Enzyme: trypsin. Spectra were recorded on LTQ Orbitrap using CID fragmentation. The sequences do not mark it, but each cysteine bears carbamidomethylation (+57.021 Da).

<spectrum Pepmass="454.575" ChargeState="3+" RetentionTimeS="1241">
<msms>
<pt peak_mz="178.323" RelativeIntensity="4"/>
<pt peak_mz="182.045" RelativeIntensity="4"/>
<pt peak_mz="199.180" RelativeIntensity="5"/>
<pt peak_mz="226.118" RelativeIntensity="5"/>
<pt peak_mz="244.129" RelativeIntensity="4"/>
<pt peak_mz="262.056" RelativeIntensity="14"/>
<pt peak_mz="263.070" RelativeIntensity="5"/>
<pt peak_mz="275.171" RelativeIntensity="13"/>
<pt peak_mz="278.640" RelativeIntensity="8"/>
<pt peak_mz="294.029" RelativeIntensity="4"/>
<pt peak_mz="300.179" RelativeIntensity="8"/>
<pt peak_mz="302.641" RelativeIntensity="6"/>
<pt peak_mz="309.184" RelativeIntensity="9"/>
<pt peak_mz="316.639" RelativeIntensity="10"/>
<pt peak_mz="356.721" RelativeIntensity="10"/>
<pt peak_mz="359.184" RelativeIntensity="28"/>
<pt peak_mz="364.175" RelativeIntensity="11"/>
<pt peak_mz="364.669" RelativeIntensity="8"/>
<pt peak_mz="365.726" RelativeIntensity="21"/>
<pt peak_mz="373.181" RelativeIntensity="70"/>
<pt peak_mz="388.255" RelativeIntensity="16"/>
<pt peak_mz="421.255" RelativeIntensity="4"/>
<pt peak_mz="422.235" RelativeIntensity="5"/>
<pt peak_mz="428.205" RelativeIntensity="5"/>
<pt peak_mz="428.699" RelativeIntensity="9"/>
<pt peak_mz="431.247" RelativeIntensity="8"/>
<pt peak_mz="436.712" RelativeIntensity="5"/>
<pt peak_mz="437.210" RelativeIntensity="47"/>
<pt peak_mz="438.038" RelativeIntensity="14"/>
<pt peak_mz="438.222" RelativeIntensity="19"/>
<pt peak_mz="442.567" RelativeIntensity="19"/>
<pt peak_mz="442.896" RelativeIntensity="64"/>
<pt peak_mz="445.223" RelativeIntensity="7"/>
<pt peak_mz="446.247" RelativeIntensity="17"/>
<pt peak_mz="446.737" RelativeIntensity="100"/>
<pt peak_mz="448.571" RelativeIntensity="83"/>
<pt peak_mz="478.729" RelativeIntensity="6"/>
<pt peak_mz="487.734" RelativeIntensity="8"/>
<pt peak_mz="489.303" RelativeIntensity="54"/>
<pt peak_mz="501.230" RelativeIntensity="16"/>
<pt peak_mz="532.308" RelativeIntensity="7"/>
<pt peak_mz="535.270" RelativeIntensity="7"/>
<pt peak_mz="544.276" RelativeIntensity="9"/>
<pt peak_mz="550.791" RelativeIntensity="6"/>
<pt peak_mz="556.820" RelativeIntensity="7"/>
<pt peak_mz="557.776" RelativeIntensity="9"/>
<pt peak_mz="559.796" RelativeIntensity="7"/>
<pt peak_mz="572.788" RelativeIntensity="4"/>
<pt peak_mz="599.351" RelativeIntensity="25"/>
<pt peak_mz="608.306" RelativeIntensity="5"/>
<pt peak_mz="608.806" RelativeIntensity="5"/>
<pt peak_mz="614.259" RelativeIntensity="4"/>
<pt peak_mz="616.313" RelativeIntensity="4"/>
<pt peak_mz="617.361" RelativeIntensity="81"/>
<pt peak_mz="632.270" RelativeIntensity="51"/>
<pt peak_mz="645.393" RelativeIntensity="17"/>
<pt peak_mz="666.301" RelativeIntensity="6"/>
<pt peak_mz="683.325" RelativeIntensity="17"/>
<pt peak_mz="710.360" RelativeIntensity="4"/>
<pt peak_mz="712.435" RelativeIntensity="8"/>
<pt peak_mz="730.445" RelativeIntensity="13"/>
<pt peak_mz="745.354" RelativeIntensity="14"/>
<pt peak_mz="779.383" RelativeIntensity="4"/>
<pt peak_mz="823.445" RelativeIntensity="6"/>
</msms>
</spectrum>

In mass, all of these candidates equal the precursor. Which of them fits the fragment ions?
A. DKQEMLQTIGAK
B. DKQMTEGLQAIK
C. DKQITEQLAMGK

A
Matched ions (b and y): 20 for A, 4 for B and 3 for C.

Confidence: 0.99
Annotated peaks:
| m/z | ion |
|---|---|
| 275.171 | y3 |
| 388.255 | y4 |
| 489.303 | y5 |
| 617.361 | y6 |
| 309.184 | y6 2+ |
| 730.445 | y7 |
| 365.726 | y7 2+ |
| 431.247 | y8 2+ |
| 559.796 | y10 2+ |
| 244.129 | b2 |
| 501.230 | b4 |
| 632.270 | b5 |
| 316.639 | b5 2+ |
| 745.354 | b6 |
| 373.181 | b6 2+ |
| 437.210 | b7 2+ |
| 487.734 | b8 2+ |
| 544.276 | b9 2+ |
| 572.788 | b10 2+ |
| 608.306 | b11 2+ |
| 599.351 | y6-H2O |
| 300.179 | y6-H2O 2+ |
| 712.435 | y7-H2O |
| 356.721 | y7-H2O 2+ |
| 550.791 | y10-H2O 2+ |
| 226.118 | b2-H2O |
| 614.259 | b5-H2O |
| 364.175 | b6-H2O 2+ |
| 364.669 | b6-NH3 2+ |
| 428.205 | b7-H2O 2+ |
| 428.699 | b7-NH3 2+ |
| 478.729 | b8-H2O 2+ |
| 535.270 | b9-H2O 2+ |
| 448.571 | precursor-H2O 3+ |
| 608.806 | b11 2+ isotope |